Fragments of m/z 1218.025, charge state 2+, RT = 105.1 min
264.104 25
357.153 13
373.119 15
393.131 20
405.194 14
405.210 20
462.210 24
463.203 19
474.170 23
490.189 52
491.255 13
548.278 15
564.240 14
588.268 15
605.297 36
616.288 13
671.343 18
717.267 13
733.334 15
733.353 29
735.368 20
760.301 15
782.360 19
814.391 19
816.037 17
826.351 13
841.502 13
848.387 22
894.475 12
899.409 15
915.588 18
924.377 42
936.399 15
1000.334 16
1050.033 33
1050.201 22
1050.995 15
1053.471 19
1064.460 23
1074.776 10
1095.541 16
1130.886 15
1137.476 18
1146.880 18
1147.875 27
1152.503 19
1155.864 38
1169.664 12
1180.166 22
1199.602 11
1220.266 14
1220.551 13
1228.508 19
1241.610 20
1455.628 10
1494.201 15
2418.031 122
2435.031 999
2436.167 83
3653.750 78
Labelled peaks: 373.119 = b4-18 | 490.189 = b5 | 491.255 = y4 | 548.278 = y5 | 588.268 = y6-17 | 605.297 = y6 | 733.353 = y8 | 924.377 = b9
Proposed sequence: DSMGVFTDAGLMFESNGAGGTNTR (prob. 90%)
Molecular formula: C100H155N29O38S2
Theoretical neutral mass: 2434.0529 Da
Bonds covered: 6 of 23

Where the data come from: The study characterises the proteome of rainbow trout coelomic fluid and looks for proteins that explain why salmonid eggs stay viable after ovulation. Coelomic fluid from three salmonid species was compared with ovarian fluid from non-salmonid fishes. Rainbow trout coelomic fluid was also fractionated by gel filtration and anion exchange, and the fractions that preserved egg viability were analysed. Digested with trypsin. Data acquired on timsTOF Pro.